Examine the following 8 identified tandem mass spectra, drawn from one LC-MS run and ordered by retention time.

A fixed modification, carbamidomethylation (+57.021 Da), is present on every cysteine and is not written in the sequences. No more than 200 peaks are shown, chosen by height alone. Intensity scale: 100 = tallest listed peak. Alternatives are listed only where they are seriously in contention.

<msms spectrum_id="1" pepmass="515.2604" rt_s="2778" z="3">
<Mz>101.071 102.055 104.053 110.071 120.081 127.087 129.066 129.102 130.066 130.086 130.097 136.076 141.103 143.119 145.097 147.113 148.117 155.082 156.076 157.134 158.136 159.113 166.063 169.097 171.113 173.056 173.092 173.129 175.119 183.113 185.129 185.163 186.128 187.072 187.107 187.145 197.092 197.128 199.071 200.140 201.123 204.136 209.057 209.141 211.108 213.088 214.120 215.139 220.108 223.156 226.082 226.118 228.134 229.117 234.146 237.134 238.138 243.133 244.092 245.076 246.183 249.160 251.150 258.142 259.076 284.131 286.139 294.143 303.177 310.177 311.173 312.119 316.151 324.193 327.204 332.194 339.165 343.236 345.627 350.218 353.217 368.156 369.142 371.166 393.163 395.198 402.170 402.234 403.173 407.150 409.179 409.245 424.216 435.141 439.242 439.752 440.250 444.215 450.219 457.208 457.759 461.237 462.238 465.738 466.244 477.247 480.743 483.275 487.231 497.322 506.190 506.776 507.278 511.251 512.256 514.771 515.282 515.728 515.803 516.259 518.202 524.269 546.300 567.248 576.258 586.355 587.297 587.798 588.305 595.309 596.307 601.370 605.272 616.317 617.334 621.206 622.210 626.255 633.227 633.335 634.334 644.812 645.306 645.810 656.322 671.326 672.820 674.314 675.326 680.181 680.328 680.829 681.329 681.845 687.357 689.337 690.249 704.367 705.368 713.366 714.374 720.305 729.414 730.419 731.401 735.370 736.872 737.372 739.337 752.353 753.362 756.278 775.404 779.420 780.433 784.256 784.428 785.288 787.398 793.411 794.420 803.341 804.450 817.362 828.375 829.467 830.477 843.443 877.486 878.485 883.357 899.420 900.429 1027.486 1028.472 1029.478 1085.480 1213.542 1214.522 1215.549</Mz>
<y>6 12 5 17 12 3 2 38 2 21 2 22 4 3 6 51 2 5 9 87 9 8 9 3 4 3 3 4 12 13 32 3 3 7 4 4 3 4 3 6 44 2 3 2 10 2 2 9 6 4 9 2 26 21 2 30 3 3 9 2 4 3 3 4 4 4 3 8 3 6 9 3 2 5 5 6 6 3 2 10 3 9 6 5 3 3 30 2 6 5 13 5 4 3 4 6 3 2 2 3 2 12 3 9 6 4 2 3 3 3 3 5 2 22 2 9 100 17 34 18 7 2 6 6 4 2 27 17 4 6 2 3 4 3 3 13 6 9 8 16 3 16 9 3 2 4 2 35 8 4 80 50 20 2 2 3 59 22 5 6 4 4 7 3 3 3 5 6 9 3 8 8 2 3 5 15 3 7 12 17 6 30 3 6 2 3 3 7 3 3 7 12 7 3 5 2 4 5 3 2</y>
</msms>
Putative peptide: ALADAREQLDEGQK
Assignment confidence: 99%
Mods: none | Molecular formula: C63H106N20O25 | Bonds covered: 8 of 13
Fragment assignments: 147.113 y1 +K | 332.194 y3 +GQ | 461.237 y4 +E | 576.258 y5 +D | 587.297 y10²⁺ | 644.812 y11²⁺ +D | 680.328 y12²⁺ +A | 736.872 y13²⁺ +L | 185.129 b2 +AL | 129.102 y1-H2O | 130.086 y1-NH3 | 258.142 y2-NH3 | 424.216 b5-H2O | 157.134 a2 | 101.071 Imm-Q | 102.055 Imm-E | 148.117 y1 13C | 158.136 a2 13C | 462.238 y4 13C | 587.798 y10²⁺ 13C | 588.305 y10²⁺ 13C2 | 680.829 y12²⁺ 13C | 681.329 y12²⁺ 13C2 | 737.372 y13²⁺ 13C
Looks chimeric with: EVLGDM[Oxidation]SGAH (2+), giving 156.076 y1 | 229.117 b2 | 371.166 y4 | 518.202 y5 | 633.227 y6 | 690.249 y7 | 803.341 y8

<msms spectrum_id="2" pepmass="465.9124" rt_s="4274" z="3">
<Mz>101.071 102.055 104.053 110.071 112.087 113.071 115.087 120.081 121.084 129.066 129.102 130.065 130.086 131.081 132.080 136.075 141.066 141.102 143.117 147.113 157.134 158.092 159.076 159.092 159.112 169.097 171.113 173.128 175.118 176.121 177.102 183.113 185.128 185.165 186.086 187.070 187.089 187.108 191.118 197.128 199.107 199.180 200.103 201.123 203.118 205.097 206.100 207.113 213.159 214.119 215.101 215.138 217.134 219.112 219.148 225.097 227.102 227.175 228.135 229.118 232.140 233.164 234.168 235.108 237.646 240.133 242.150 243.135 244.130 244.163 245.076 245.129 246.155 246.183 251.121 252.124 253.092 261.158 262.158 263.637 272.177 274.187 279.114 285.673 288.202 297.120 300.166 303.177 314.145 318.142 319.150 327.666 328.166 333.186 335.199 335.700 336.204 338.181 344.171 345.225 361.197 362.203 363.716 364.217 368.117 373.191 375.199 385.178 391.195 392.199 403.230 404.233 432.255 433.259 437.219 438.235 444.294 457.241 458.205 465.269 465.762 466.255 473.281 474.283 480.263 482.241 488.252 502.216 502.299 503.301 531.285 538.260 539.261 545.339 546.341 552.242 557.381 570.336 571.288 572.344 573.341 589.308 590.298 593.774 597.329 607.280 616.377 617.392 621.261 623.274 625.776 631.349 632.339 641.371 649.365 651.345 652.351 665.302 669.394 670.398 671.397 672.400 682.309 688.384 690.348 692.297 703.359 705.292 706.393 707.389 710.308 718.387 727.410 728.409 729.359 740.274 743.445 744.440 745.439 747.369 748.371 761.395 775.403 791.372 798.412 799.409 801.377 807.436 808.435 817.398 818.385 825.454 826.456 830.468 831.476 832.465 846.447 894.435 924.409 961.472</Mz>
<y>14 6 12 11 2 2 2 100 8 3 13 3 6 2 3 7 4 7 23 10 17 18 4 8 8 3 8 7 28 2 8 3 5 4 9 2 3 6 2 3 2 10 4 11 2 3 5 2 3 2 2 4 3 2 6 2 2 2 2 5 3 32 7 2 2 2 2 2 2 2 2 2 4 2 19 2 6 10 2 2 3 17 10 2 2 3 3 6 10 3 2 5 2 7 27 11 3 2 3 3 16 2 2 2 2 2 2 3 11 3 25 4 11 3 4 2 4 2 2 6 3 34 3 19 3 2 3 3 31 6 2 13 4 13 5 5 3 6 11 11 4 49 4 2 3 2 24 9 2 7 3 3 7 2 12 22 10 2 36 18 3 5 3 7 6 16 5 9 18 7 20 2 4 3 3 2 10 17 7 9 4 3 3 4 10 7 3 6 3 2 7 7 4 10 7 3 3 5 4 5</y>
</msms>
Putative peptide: KDFPTTGFVEVR
Assignment confidence: 99%
Mods: none | Molecular formula: C64H98N16O19 | Bonds covered: 10 of 11
Fragment assignments: 175.118 y1 +R | 274.187 y2 +V | 403.230 y3 +E | 502.299 y4 +V | 649.365 y5 +F | 706.393 y6 +G | 807.436 y7 +T | 244.130 b2 +KD | 391.195 b3 +F | 488.252 b4 +P | 589.308 b5 +T | 690.348 b6 +T | 747.369 b7 +G | 894.435 b8 +F | 158.092 y1-NH3 | 243.135 y4-NH3²⁺ | 631.349 y5-H2O | 632.339 y5-NH3 | 688.384 y6-H2O | 227.102 b2-NH3 | 373.191 b3-H2O | 571.288 b5-H2O | 729.359 b7-H2O | 102.055 Imm-E | 112.087 Imm-R-NH3 | 120.081 Imm-F | 121.084 Imm-F 13C | 176.121 y1 13C | 392.199 b3 13C | 404.233 y3 13C | 503.301 y4 13C | 748.371 b7 13C | 808.435 y7 13C
Looks chimeric with: AIDHDASVDLWR (3+), giving 185.128 b2 | 361.197 y2 | 474.283 y3 | 552.242 b5 | 623.274 b6 | 710.308 b7 | 846.447 y7 | 924.409 b9 | 961.472 y8

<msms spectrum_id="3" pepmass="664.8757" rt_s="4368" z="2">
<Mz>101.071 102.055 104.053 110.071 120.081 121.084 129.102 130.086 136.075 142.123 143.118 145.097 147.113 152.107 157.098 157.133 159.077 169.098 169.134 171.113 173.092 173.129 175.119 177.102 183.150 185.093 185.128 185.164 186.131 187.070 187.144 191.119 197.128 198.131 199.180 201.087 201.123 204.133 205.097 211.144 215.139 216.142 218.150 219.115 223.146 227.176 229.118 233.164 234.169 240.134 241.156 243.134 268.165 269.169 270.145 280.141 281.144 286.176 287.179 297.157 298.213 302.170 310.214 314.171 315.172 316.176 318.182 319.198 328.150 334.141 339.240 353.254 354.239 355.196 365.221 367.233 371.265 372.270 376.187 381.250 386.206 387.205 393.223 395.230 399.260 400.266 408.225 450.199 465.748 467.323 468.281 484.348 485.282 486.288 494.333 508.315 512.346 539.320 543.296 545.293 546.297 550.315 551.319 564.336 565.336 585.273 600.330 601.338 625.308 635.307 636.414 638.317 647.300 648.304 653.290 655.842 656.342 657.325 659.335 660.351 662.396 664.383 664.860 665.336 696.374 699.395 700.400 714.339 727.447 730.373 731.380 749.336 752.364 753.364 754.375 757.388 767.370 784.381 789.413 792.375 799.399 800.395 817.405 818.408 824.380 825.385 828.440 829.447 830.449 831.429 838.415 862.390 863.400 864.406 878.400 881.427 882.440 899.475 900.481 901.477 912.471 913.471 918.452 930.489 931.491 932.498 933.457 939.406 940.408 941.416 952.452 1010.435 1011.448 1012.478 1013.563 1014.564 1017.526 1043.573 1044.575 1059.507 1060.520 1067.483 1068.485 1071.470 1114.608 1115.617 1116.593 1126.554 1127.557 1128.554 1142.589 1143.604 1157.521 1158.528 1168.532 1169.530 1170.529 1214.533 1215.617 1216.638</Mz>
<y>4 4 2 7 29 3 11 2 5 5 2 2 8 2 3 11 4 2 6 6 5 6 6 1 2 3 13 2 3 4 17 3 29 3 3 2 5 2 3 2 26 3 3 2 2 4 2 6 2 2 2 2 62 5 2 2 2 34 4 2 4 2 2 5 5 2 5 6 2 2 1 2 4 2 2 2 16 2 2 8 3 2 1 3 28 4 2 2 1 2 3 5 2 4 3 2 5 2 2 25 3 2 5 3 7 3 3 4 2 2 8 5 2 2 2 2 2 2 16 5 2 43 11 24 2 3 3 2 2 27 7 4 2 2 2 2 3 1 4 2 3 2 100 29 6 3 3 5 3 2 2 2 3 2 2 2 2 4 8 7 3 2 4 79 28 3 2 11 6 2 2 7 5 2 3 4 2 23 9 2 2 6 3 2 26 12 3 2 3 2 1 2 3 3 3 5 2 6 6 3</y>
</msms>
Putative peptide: LTALLSANPETAK
Assignment confidence: 99%
Mods: none | Molecular formula: C58H101N15O20 | Bonds covered: 10 of 12
Fragment assignments: 147.113 y1 +K | 218.150 y2 +A | 319.198 y3 +T | 545.293 y5 +PE | 659.335 y6 +N | 730.373 y7 +A | 817.405 y8 +S | 930.489 y9 +L | 465.748 y9²⁺ | 1043.573 y10 +L | 1114.608 y11 +A | 215.139 b2 +LT | 286.176 b3 +A | 399.260 b4 +L | 512.346 b5 +L | 129.102 y1-H2O | 130.086 y1-NH3 | 201.123 y2-NH3 | 302.170 y3-NH3 | 799.399 y8-H2O | 912.471 y9-H2O | 197.128 b2-H2O | 268.165 b3-H2O | 381.250 b4-H2O | 494.333 b5-H2O | 187.144 a2 | 371.265 a4 | 484.348 a5 | 145.097 int TA-CO | 157.133 int AL-CO | 159.077 int SA | 173.092 int TA | 185.128 int AL | 199.180 int LL-CO | 227.176 int LL | 298.213 int ALL | 328.150 int PET | 386.206 int LSAN | 102.055 Imm-E | 186.131 int AL 13C | 198.131 b2-H2O 13C | 216.142 b2 13C | 269.169 b3-H2O 13C | 287.179 b3 13C | 372.270 a4 13C | 400.266 b4 13C | 546.297 y5 13C | 731.380 y7 13C | 800.395 y8-H2O 13C | 818.408 y8 13C | 913.471 y9-H2O 13C | 931.491 y9 13C | 932.498 y9 13C2 | 1044.575 y10 13C | 1115.617 y11 13C

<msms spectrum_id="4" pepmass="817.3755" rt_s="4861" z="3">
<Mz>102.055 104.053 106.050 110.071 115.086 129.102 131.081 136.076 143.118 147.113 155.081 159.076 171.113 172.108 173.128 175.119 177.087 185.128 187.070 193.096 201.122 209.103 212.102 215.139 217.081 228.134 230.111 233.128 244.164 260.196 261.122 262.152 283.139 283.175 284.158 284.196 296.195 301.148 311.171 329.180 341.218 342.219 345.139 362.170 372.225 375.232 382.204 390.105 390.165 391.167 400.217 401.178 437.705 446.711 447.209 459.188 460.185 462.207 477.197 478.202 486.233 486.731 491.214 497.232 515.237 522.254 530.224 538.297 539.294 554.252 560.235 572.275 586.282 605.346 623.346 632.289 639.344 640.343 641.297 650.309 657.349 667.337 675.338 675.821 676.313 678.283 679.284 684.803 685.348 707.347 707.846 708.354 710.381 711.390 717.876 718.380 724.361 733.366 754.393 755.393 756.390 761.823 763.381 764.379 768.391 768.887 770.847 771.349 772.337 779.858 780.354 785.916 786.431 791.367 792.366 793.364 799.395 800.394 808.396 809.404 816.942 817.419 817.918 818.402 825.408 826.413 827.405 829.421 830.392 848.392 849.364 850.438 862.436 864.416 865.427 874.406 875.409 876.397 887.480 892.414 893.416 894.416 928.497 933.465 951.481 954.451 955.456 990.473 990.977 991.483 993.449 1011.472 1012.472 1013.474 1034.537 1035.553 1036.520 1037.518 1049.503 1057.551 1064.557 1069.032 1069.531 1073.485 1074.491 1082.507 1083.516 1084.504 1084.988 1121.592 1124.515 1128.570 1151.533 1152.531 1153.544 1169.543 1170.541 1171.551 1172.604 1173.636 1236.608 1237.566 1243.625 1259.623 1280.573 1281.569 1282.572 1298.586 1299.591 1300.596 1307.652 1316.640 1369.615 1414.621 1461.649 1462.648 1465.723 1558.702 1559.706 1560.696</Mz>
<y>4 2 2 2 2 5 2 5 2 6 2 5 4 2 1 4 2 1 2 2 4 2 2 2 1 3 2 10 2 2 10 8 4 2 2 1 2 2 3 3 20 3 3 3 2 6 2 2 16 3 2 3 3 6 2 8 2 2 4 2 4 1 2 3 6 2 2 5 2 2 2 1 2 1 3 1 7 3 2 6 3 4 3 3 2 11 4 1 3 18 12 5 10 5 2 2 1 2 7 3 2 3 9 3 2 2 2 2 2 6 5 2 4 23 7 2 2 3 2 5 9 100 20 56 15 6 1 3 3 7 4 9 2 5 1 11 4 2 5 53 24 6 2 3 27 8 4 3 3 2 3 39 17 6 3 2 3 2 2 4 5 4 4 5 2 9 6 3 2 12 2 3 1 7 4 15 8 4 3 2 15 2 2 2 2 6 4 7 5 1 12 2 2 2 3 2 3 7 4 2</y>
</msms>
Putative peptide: REDGGYITPYESAGEDATYISR
Assignment confidence: 99%
Mods: none | Molecular formula: C105H156N28O40 | Bonds covered: 17 of 21
Fragment assignments: 175.119 y1 +R | 262.152 y2 +S | 375.232 y3 +I | 538.297 y4 +Y | 639.344 y5 +T | 710.381 y6 +A | 825.408 y7 +D | 954.451 y8 +E | 1011.472 y9 +G | 1082.507 y10 +A | 1169.543 y11 +S | 1298.586 y12 +E | 1461.649 y13 +Y | 1558.702 y14 +P | 779.858 y14²⁺ | 401.178 b3 +RED | 678.283 b6 +GGY | 791.367 b7 +I | 892.414 b8 +T | 446.711 b8²⁺ | 1152.531 b10 +PY | 1281.569 b11 +E | 641.297 b11²⁺ | 684.803 b12²⁺ +S | 311.171 y5-H2O²⁺ | 497.232 y9-H2O²⁺ | 1151.533 y11-H2O | 1280.573 y12-H2O | 770.847 y14-H2O²⁺ | 874.406 b8-H2O | 437.705 b8-H2O²⁺ | 486.233 b9-H2O²⁺ | 632.289 b11-H2O²⁺ | 864.416 a8 | 131.081 int SA-CO | 159.076 int SA | 173.128 int IS-CO | 187.070 int GE | 201.122 int IS | 215.139 int IT | 217.081 int ES | 233.128 int PY-CO | 261.122 int PY | 345.139 int ESAG | 362.170 int TPY | 390.165 int PYE | 477.197 int PYES | 491.214 int TPYE | 102.055 Imm-E | 136.076 Imm-Y | 391.167 int PYE 13C | 447.209 b8²⁺ 13C | 478.202 int PYES 13C | 486.731 b9-H2O²⁺ 13C | 640.343 y5 13C | 679.284 b6 13C | 711.390 y6 13C | 771.349 y14-H2O²⁺ 13C | 780.354 y14²⁺ 13C | 792.366 b7 13C | 793.364 b7 13C2 | 826.413 y7 13C | 865.427 a8 13C | 875.409 b8-H2O 13C | 893.416 b8 13C | 894.416 b8 13C2 | 955.456 y8 13C | 1012.472 y9 13C | 1013.474 y9 13C2 | 1083.516 y10 13C | 1153.544 b10 13C | 1170.541 y11 13C | 1171.551 y11 13C2 | 1282.572 b11 13C | 1299.591 y12 13C | 1300.596 y12 13C2 | 1462.648 y13 13C | 1559.706 y14 13C | 1560.696 y14 13C2

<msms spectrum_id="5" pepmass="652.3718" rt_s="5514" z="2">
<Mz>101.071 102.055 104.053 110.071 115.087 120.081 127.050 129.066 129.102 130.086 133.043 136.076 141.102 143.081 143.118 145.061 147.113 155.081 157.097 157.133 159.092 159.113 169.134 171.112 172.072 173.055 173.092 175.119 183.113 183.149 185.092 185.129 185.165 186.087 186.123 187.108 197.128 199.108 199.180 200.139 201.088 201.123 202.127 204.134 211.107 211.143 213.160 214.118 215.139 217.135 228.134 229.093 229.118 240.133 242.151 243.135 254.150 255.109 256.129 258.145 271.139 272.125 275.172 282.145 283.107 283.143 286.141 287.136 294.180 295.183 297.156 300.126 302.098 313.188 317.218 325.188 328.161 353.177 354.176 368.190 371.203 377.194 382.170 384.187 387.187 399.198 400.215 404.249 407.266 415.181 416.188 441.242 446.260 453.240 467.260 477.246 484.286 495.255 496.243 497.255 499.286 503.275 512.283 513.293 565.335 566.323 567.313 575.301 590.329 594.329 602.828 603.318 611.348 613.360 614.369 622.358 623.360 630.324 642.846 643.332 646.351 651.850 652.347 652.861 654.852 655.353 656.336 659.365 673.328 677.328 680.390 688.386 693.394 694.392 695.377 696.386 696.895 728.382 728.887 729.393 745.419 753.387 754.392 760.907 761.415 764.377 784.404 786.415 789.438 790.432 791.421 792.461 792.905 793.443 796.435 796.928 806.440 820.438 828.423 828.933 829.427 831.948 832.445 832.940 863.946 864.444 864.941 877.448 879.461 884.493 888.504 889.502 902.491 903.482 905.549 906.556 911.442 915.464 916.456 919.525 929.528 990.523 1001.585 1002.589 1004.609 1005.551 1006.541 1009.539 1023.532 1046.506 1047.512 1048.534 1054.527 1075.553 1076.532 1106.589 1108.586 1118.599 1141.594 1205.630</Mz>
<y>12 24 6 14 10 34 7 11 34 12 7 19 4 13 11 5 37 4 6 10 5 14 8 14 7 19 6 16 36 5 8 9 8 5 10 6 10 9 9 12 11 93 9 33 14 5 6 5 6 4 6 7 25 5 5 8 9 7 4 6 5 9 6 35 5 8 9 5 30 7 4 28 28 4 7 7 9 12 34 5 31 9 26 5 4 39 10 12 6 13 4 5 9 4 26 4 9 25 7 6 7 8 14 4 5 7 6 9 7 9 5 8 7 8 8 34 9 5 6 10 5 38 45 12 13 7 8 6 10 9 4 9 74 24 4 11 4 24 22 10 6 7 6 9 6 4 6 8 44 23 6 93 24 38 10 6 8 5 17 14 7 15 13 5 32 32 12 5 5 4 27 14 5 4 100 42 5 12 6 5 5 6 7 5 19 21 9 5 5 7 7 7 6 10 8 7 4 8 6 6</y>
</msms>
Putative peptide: AGGNVLVAGSAIFK
Assignment confidence: 99%
Mods: none | Molecular formula: C59H98N16O17 | Bonds covered: 11 of 13
Fragment assignments: 147.113 y1 +K | 294.180 y2 +F | 407.266 y3 +I | 565.335 y5 +SA | 622.358 y6 +G | 693.394 y7 +A | 792.461 y8 +V | 905.549 y9 +L | 1004.609 y10 +V | 129.066 b2 +AG | 186.087 b3 +G | 300.126 b4 +N | 399.198 b5 +V | 512.283 b6 +L | 611.348 b7 +V | 129.102 y1-H2O | 130.086 y1-NH3 | 283.107 b4-NH3 | 382.170 b5-NH3 | 495.255 b6-NH3 | 594.329 b7-NH3 | 879.461 b11-H2O | 101.071 a2 | 371.203 a5 | 484.286 a6 | 228.134 int VAG | 229.093 int GGN | 271.139 int GNV | 287.136 int AGSA | 328.161 int GGNV | 120.081 Imm-F | 295.183 y2 13C | 623.360 y6 13C | 694.392 y7 13C | 906.556 y9 13C
Looks chimeric with: GDELVTIEGLEK (2+), giving 173.055 b2 | 302.098 b3 | 415.181 b4 | 446.260 y4 | 575.301 y5 | 688.386 y6 | 728.382 b7 | 789.438 y7 | 888.504 y8 | 1001.585 y9

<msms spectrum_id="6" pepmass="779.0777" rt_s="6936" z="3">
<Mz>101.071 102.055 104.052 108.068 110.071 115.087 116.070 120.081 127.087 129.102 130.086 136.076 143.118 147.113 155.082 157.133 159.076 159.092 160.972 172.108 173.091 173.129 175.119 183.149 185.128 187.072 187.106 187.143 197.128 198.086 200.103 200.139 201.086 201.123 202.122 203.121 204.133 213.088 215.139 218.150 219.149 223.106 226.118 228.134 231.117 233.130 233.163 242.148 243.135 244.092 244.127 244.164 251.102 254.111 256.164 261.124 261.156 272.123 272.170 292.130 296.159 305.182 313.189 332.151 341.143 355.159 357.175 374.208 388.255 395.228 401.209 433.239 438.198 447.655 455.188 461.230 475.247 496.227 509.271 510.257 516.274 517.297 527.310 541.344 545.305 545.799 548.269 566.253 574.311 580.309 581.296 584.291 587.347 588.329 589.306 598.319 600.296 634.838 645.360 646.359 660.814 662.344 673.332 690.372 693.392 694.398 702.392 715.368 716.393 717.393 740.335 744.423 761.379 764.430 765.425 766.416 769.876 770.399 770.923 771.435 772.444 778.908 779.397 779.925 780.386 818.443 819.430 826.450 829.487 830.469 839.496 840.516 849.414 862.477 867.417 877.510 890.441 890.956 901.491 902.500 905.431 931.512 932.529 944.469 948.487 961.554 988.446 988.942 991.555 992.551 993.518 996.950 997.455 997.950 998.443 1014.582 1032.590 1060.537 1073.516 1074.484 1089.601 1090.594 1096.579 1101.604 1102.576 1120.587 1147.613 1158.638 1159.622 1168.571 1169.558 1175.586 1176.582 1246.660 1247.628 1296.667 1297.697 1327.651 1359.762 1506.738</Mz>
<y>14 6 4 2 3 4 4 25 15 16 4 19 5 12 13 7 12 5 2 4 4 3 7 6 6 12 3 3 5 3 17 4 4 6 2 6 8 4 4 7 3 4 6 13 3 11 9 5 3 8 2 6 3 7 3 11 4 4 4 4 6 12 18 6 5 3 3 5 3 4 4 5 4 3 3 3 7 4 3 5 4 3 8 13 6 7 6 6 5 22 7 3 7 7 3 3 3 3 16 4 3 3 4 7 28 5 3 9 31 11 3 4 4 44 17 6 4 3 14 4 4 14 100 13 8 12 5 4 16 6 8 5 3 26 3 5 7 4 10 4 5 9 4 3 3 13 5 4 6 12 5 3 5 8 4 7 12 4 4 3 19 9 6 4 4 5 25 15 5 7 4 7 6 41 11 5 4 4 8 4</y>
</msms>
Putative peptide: KGDLLYQIEDAPYIAAVEQAK
Assignment confidence: 99%
Mods: none | Molecular formula: C106H167N25O34 | Bonds covered: 14 of 20
Fragment assignments: 147.113 y1 +K | 218.150 y2 +A | 475.247 y4 +EQ | 574.311 y5 +V | 645.360 y6 +A | 716.393 y7 +A | 829.487 y8 +I | 992.551 y9 +Y | 1089.601 y10 +P | 545.305 y10²⁺ | 527.310 b5 | 690.372 b6 +Y | 818.443 b7 +Q | 931.512 b8 +I | 1175.586 b10 +ED | 1506.738 b13 +APY | 129.102 y1-H2O | 130.086 y1-NH3 | 200.139 y2-H2O | 201.123 y2-NH3 | 401.209 b7-NH3²⁺ | 242.148 int AAV | 256.164 int IAA | 357.175 int VEQ | 374.208 int PYI | 101.071 Imm-Q | 102.055 Imm-E | 136.076 Imm-Y | 646.359 y6 13C | 717.393 y7 13C | 1176.582 b10 13C

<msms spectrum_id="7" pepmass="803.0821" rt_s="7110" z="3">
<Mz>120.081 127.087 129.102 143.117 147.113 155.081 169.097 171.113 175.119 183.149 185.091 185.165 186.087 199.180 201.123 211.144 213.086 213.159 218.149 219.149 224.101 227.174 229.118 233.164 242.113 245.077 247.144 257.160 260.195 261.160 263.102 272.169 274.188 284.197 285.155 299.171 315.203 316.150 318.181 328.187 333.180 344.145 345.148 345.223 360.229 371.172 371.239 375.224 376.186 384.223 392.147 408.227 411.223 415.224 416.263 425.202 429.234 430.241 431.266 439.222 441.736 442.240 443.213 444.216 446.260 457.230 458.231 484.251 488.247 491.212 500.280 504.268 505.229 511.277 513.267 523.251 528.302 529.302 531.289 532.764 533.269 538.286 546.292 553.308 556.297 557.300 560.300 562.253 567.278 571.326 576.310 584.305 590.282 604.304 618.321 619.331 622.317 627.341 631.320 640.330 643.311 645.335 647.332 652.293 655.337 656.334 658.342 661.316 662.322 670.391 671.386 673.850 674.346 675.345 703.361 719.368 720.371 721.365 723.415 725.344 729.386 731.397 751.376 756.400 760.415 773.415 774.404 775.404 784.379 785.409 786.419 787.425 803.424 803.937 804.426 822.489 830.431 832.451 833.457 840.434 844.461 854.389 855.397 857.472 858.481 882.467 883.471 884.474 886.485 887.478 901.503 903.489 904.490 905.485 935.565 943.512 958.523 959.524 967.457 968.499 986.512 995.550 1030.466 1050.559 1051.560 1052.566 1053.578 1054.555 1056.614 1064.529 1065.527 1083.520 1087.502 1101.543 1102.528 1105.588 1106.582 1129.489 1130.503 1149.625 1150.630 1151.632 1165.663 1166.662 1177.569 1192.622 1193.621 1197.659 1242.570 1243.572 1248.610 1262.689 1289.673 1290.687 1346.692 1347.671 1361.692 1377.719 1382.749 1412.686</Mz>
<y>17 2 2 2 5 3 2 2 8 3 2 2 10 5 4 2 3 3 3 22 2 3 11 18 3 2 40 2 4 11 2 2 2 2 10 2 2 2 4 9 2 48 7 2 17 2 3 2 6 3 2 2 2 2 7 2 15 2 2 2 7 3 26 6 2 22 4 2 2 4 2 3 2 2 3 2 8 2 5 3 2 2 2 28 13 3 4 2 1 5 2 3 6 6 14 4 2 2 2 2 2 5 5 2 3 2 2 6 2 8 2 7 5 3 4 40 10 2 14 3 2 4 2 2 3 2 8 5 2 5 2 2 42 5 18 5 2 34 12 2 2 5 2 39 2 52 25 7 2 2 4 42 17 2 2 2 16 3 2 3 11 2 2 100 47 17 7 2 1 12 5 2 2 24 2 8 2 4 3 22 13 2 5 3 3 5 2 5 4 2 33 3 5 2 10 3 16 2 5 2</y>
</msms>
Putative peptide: ANVVEAAEQCGILGIPDVAEPVR
Assignment confidence: 90%
Mods: only the fixed ones | Molecular formula: C103H171N29O35S | Bonds covered: 18 of 22
Fragment assignments: 175.119 y1 +R | 274.188 y2 +V | 371.239 y3 +P | 500.280 y4 +E | 571.326 y5 +A | 670.391 y6 +V | 785.409 y7 +D | 882.467 y8 +P | 441.736 y8²⁺ | 995.550 y9 +I | 1165.663 y11 +LG | 186.087 b2 +AN | 285.155 b3 +V | 384.223 b4 +V | 513.267 b5 +E | 584.305 b6 +A | 655.337 b7 +A | 784.379 b8 +E | 1129.489 b11 +QCG | 1242.570 b12 +I | 1412.686 b14 +LG | 553.308 y5-H2O | 567.278 b6-NH3 | 257.160 a3 | 627.341 a7 | 442.240 y8²⁺ 13C | 786.419 y7 13C | 787.425 y7 13C2 | 883.471 y8 13C | 884.474 y8 13C2 | 1166.662 y11 13C | 1243.572 b12 13C
Looks chimeric with: IDDLVFAITSDAAVR (2+), giving 229.118 b2 | 344.145 b3 | 345.223 y3 | 416.263 y4 | 457.230 b4 | 531.289 y5 | 556.297 b5 | 618.321 y6 | 703.361 b6 | 719.368 y7 | 774.404 b7 | 832.451 y8 | 903.489 y9 | 1050.559 y10 | 1149.625 y11

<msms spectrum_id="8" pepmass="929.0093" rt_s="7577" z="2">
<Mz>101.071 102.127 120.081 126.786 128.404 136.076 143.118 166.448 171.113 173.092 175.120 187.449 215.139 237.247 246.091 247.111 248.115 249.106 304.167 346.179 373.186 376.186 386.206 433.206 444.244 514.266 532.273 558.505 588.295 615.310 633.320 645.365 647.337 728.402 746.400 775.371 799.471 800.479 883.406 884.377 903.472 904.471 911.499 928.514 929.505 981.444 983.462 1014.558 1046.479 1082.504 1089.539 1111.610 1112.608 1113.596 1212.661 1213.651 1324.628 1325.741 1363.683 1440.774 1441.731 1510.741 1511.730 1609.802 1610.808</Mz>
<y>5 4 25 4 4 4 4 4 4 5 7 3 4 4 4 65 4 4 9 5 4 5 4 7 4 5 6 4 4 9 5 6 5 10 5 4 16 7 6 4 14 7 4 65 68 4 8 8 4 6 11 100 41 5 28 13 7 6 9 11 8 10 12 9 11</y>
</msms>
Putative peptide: VGFLDLTPSQPTVDVLR
Assignment confidence: 99%
Mods: none | Molecular formula: C84H137N21O26 | Bonds covered: 8 of 16
Fragment assignments: 175.120 y1 +R | 799.471 y7 | 1014.558 y9 +SQ | 1111.610 y10 +P | 1212.661 y11 +T | 1325.741 y12 +L | 1440.774 y13 +D | 304.167 b3 +VGF | 532.273 b5 +LD | 645.365 b6 +L | 746.400 b7 +T | 514.266 b5-H2O | 728.402 b7-H2O | 215.139 int LT | 376.186 int FLD | 433.206 int GFLD | 101.071 Imm-Q | 120.081 Imm-F | 800.479 y7 13C | 1112.608 y10 13C

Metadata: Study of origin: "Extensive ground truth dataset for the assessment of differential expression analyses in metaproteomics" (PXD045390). The proteins were cleaved with trypsin. The peptide ions were fragmented by HCD; the mass spectrometer was Orbitrap Exploris 480.